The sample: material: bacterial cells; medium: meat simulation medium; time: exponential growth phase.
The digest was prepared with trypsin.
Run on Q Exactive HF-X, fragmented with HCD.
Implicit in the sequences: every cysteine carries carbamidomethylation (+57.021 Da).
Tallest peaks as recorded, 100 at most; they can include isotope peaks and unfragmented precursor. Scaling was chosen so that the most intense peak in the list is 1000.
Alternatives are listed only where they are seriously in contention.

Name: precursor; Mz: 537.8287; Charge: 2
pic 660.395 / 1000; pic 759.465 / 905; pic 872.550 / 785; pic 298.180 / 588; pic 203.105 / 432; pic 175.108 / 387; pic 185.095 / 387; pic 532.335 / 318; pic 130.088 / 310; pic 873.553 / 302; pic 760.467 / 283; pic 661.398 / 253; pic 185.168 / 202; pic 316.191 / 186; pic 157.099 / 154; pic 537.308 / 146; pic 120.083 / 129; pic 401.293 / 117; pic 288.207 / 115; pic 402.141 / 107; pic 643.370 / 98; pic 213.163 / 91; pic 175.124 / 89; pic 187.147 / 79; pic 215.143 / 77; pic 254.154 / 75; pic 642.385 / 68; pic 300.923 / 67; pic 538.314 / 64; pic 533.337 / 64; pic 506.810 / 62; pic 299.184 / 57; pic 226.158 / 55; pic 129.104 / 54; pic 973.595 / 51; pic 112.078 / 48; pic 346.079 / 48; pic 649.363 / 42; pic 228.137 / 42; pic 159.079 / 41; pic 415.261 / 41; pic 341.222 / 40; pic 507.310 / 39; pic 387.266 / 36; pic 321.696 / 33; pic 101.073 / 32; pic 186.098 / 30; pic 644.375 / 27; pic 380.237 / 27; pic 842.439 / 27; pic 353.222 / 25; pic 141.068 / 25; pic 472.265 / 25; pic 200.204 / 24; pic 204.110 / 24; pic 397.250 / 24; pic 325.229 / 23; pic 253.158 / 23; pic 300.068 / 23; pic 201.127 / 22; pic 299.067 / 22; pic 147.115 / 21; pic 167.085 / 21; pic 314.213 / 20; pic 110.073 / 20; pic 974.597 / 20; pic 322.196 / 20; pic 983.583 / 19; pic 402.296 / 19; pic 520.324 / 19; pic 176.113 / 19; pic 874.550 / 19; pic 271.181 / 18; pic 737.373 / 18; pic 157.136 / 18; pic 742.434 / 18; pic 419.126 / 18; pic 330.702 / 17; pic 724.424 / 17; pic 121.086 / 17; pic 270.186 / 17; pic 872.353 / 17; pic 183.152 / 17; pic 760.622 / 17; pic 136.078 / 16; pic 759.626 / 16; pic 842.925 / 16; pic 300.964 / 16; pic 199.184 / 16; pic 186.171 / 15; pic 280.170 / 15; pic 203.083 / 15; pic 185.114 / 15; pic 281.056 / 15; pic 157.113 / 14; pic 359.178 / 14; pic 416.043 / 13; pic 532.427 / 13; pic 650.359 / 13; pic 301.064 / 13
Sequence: TTLVQMLLR
Confidence: very high, 99%
Lower-ranked matches: none close
PTMs: none; Chemical formula: C47H87N13O13S; Calculated mass: 1073.6267 Da; Error: +15.0 ppm; Explained intensity: 77%; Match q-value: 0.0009
Fragment ions:
- 101.07: immonium Q
- 175.11: a2
- 175.12: y1
- 176.11: a2 13C
- 185.10: b2-18
- 185.17: internal-LV-28
- 186.10: b2-18 13C
- 186.17: internal-LV-28 13C
- 187.15: internal-TL-28
- 203.11: b2
- 204.11: b2 13C
- 213.16: internal-LV
- 215.14: internal-TL
- 228.14: internal-VQ
- 271.18: y2-17
- 288.21: y2
- 298.18: b3-18
- 299.18: b3-18 13C
- 314.21: internal-TLV
- 316.19: b3
- 330.70: y5^2
- 341.22: internal-LVQ
- 359.18: internal-VQM
- 380.24: y6^2
- 387.27: a4
- 397.25: b4-18
- 401.29: y3
- 402.30: y3 13C
- 415.26: b4
- 472.27: internal-LVQM
- 532.34: y4
- 533.34: y4 13C
- 643.37: y5-17
- 644.38: y5-17 13C
- 660.40: y5
- 661.40: y5 13C
- 742.43: y6-17
- 759.47: y6
- 760.47: y6 13C
- 872.55: y7
- 873.55: y7 13C
- 874.55: y7 13C2
- 973.60: y8
- 974.60: y8 13C